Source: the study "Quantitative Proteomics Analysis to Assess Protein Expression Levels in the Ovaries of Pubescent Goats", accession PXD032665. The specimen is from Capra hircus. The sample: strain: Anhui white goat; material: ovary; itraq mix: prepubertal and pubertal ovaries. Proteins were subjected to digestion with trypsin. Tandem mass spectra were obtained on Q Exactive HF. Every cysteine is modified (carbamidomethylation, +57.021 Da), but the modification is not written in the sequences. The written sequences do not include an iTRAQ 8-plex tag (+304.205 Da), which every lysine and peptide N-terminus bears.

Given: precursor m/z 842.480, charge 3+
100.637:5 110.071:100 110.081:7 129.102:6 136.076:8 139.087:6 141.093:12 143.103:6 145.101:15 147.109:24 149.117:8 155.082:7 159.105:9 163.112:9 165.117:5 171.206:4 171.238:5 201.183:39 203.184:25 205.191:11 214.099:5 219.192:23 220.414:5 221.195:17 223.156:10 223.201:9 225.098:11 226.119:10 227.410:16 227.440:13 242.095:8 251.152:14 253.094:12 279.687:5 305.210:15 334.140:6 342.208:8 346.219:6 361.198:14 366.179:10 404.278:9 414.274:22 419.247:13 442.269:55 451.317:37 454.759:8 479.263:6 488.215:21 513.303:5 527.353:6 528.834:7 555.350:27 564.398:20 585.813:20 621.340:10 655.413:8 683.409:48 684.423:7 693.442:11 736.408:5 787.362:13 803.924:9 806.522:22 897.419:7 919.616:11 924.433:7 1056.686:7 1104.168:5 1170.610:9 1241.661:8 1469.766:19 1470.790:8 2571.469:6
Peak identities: y1 451.32; y2 564.40; y3 693.44; y4 806.52; y5 919.62; y6 1056.69; y6^2+ 528.83; b1 442.27; b2 555.35; b3 683.41; b3^2+ 342.21; b5^2+ 419.25; b6^2+ 454.76; b8 1170.61; b8^2+ 585.81; b9 1241.66; b9^2+ 621.34; b11 1469.77; b12^2+ 803.92; a1 414.27; a2 527.35; a3 655.41; internal-PG 155.08; internal-HL-CO 223.16; internal-DH-CO 225.10; internal-QP 226.12; internal-HL 251.15; internal-DH 253.09; internal-AFD 334.14; internal-PGAFD 488.22; H immonium 110.07; cleaved tag 305.21
Assignment: HIQPGAFDALDHLLELK - 0.99
Chemical formula: C102[13C]14H185N29[15N]2O31
Calculated monoisotopic mass: 2524.4263 Da
Bonds covered: 13 of 16
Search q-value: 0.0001
Source protein: Vasorin (VASN, A0A8C2RFU0)
Organism: Capra hircus
Neutral mass: 2524.418 Da